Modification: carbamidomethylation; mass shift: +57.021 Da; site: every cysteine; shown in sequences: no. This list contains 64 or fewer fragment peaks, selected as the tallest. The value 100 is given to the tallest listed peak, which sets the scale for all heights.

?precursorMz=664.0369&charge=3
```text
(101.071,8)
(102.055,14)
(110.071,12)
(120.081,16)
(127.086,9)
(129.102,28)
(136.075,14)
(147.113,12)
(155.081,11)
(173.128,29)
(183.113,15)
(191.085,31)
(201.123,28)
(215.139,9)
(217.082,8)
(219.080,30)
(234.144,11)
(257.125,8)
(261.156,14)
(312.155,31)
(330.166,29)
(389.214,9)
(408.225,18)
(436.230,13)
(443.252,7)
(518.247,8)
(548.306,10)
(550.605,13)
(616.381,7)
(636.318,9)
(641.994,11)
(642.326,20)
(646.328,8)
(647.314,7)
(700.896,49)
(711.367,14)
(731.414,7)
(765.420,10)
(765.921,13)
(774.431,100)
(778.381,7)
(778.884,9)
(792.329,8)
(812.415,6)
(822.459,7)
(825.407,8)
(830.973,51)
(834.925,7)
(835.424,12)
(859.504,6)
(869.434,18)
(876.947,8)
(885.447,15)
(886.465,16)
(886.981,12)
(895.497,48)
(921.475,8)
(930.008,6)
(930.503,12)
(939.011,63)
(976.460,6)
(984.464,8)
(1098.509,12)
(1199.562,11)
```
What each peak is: 147.113 is y1, 389.214 is y3, 616.381 is y5, 859.504 is y7, 700.896 is y12²⁺, 774.431 is y13²⁺, 830.973 is y14²⁺, 895.497 is y15²⁺, 939.011 is y16²⁺, 201.123 is b2, 330.166 is b3, 443.252 is b4, 129.102 is y1-H2O, 765.420 is y13-H2O²⁺, 765.921 is y13-NH3²⁺, 822.459 is y14-NH3²⁺, 886.981 is y15-NH3²⁺, 930.008 is y16-H2O²⁺, 930.503 is y16-NH3²⁺, 183.113 is b2-H2O, 312.155 is b3-H2O, 173.128 is a2, 217.082 is internal-SE, 257.125 is internal-QQ, 101.071 is immonium Q, 102.055 is immonium E, 120.081 is immonium F
Candidate sequences:
1. LSELFATQQLKDKVNQK: 0.98
Share of listed intensity explained: 59%
Observed mass: 1989.089 Da
Looks chimeric with: M(+15.99)ATIDKLTNDGTYSNLSK, charge 3, m/z 663.32; its peaks: 219.080 is b2, 234.144 is y2, 548.306 is y5, 711.367 is y6, 812.415 is y7, 869.434 is y8, 984.464 is y9, 1098.509 is y10, 1199.562 is y11

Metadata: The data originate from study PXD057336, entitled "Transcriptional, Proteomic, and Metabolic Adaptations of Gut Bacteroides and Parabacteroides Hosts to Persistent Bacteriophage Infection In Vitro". The protease here was trypsin. Fragmentation was carried out by HCD, with Orbitrap Exploris 480 as the instrument.